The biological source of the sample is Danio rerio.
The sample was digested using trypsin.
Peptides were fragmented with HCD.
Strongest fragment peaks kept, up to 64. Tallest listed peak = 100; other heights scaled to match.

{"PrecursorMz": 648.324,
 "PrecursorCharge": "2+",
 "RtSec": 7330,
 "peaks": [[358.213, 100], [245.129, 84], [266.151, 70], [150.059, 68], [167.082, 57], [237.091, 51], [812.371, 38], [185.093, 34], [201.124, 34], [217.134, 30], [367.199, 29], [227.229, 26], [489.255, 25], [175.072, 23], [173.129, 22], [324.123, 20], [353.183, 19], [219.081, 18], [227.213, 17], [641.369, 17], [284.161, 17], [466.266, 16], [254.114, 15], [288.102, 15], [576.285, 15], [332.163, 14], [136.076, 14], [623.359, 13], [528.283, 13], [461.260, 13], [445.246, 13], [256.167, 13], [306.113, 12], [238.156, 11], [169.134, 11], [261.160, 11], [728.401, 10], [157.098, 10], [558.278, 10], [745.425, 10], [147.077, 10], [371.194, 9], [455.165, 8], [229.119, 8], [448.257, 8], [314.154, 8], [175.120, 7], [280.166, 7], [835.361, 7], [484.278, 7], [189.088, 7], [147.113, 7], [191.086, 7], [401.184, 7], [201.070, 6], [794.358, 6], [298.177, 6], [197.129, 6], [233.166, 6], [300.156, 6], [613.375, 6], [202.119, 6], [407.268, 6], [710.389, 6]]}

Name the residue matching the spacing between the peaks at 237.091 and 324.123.
The match is serine (S): gap 87.032, residue mass 87.032.

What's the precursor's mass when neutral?
It comes to 1294.633 Da, via (m/z − 1.00728) × 2.

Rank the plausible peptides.
ISPSVPFLMSSM [99%]

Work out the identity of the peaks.
  150.059 y1 +M
  237.091 y2 +S
  324.123 y3 +S
  455.165 y4 +M
  812.371 y7 +PFL
  201.124 b2 +IS
  298.177 b3 +P
  484.278 b5 +SV
  728.401 b7 +PF
  219.081 y2-H2O
  306.113 y3-H2O
  794.358 y7-H2O
  280.166 b3-H2O
  367.199 b4-H2O
  466.266 b5-H2O
  710.389 b7-H2O
  173.129 a2
  266.151 internal PSV-H2O
  284.161 internal PSV
  314.154 internal LMS-H2O
  332.163 internal LMS
  358.213 internal PFL
  371.194 internal SPSV
  489.255 internal PFLM
  528.283 internal PSVPF
  576.285 internal PFLMS
  641.369 internal PSVPFL

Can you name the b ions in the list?
b2, b3, b5 and b7.

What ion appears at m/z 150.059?
The ion at m/z 150.059 is y1, corresponding to the last residue (M), charge 1+.